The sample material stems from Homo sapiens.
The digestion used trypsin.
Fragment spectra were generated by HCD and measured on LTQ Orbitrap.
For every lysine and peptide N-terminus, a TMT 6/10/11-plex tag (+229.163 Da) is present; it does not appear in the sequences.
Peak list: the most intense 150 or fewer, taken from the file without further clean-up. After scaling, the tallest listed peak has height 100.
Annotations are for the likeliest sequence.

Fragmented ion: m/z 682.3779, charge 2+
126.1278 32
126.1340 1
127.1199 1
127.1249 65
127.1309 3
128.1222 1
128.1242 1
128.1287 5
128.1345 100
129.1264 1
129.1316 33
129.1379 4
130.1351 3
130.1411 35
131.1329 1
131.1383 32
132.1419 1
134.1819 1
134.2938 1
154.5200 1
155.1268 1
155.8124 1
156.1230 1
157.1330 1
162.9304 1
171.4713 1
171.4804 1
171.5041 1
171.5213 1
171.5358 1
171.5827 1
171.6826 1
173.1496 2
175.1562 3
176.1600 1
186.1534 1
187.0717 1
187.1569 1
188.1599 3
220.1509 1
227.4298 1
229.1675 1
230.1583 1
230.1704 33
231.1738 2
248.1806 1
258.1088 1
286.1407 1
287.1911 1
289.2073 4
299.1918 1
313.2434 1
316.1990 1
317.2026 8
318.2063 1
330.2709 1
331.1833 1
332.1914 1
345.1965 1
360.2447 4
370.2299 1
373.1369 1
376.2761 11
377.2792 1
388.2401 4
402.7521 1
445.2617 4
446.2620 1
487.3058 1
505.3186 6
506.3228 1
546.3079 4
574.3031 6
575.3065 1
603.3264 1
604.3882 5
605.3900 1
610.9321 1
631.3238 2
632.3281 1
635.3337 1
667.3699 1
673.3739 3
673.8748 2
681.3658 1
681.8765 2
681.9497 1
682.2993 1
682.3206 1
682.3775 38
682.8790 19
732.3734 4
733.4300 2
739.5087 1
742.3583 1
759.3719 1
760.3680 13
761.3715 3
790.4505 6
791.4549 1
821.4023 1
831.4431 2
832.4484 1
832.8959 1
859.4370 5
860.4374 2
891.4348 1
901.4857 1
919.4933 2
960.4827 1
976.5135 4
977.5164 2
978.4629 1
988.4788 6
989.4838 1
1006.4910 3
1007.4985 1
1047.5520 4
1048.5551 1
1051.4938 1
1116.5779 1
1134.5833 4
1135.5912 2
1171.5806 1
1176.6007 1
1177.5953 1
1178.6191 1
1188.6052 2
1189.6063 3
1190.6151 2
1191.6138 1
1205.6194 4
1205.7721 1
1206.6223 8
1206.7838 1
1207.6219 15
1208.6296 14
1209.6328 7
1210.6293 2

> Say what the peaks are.
* 376.28 = y1
* 505.32 = y2
* 604.39 = y3
* 733.43 = y4
* 790.45 = y5
* 919.49 = y6
* 976.51 = y7
* 1047.55 = y8
* 317.20 = b1
* 388.24 = b2
* 445.26 = b3
* 574.30 = b4
* 631.32 = b5
* 760.37 = b6
* 859.44 = b7
* 988.48 = b8
* 487.31 = y2-18
* 901.49 = y6-18
* 370.23 = b2-18
* 742.36 = b6-18
* 289.21 = a1
* 360.24 = a2
* 546.31 = a4
* 603.33 = a5
* 732.37 = a6
* 831.44 = a7
* 960.48 = a8
* 673.37 = p-18(2+)
* 682.38 = p(2+)
* 187.07 = internal-GE
* 258.11 = internal-AGE
* 286.14 = internal-GEV
* 373.14 = internal-GEGE
* 230.17 = tag ion
* 126.13 = reporter
* 126.13 = reporter
* 127.12 = reporter
* 127.12 = reporter
* 127.13 = reporter
* 128.12 = reporter
* 128.12 = reporter
* 128.13 = reporter
* 128.13 = reporter
* 129.13 = reporter
* 129.13 = reporter
* 129.14 = reporter
* 130.14 = reporter
* 130.14 = reporter
* 131.13 = reporter
* 131.14 = reporter
* 132.14 = reporter M+1
* 231.17 = tag ion M+1
* 318.21 = b1 M+1
* 377.28 = y1 M+1
* 446.26 = b3 M+1
* 506.32 = y2 M+1
* 575.31 = b4 M+1
* 605.39 = y3 M+1
* 632.33 = b5 M+1
* 673.87 = p-18(2+) M+1
* 682.88 = p(2+) M+1
* 761.37 = b6 M+1
* 791.45 = y5 M+1
* 832.45 = a7 M+1
* 860.44 = b7 M+1
* 977.52 = y7 M+1
* 989.48 = b8 M+1
* 1048.56 = y8 M+1

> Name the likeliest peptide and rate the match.
SAGEGEVEK [0.99]

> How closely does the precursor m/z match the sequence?
Expected m/z 682.3771; deviation +1.2 ppm.

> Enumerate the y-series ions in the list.
y1, y2, y3, y4, y5, y6, y7 and y8.

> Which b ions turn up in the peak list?
b1, b2, b3, b4, b5, b6, b7 and b8.

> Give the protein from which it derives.
Spliceosome-associated protein CWC27 homolog (CWC27, Q6UX04), residues 299 to 307.